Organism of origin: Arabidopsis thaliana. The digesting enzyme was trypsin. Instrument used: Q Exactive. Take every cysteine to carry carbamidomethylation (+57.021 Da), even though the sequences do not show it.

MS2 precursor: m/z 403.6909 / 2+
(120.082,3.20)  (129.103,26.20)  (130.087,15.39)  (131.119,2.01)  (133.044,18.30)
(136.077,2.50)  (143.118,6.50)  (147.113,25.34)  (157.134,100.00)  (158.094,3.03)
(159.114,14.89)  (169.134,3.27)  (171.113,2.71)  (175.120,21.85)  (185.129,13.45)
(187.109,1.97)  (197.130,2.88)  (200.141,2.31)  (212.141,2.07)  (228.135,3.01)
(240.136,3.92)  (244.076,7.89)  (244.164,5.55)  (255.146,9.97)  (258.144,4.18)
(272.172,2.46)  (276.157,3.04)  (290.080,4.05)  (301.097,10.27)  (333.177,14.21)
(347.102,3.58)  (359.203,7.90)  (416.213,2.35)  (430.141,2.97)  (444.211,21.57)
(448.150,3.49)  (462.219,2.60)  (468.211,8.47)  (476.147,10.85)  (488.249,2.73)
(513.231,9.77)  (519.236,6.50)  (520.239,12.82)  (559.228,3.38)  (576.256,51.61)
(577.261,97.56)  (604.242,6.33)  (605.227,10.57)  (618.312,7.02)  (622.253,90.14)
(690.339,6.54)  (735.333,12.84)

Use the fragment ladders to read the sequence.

Since the precursor at m/z 403.6909 has charge 2+, its neutral mass is 805.367 Da.

In the y series, reading runs from the C-terminus and begins at water plus a proton (19.018):
y1 147.113: +128.095 = K
y2 276.157: +129.044 = E
y3 333.177: +57.020 = G
y4 462.219: +129.042 = tentatively E
y5 622.253: +160.034 = C(+57.02)
y6 735.333: +113.080 = L/I
The whole peptide (MH+) lies 71.04 above the last y ion, matching A

What the steps support is ALC[gap 129.042]GEK; they leave the rest open. L = Leu or Ile.

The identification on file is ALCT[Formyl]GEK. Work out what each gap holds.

T[Formyl] weighs 129.043, for the gap of 129.042.
Whole peptide: calculated 805.364 Da, measured 805.367.

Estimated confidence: 0.90
Interpreted peaks: 147.113 y1 | 276.157 y2 | 333.177 y3 | 462.219 y4 | 622.253 y5 | 735.333 y6 | 185.129 b2 | 129.103 y1-H2O | 130.087 y1-NH3 | 258.144 y2-H2O | 444.211 y4-H2O | 604.242 y5-H2O | 605.227 y5-NH3 | 157.134 a2 | 290.080 internal CT[Formyl] | 347.102 internal CT[Formyl]G | 476.147 internal CT[Formyl]GE | 133.044 immonium C(cam)